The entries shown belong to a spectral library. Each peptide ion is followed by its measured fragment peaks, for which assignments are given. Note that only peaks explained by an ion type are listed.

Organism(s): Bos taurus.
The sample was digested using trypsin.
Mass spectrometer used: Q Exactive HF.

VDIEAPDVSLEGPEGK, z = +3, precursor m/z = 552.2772
129.102/32 y1-H2O,
147.113/23 y1,
169.097/16 int. AP,
173.128/43 int. SL-CO,
187.108/16 a2,
201.124/40 int. SL,
204.133/31 y2,
213.087/46 int. PD,
215.102/27 b2,
215.138/17 int. IE-CO,
227.102/11 int. PE,
229.118/11 int. DI,
243.133/24 int. IE,
284.125/25 int. APD,
312.155/22 int. PDV,
314.170/11 int. IEA,
429.197/17 int. DIEA,
430.228/28 y4,
457.229/15 b4,
487.251/100 y5,
500.272/12 a5,
528.266/33 b5,
598.282/30 y6-H2O,
616.292/83 y6,
729.379/36 y7,
740.346/16 b7,
816.408/54 y8
How sure: very high, 99%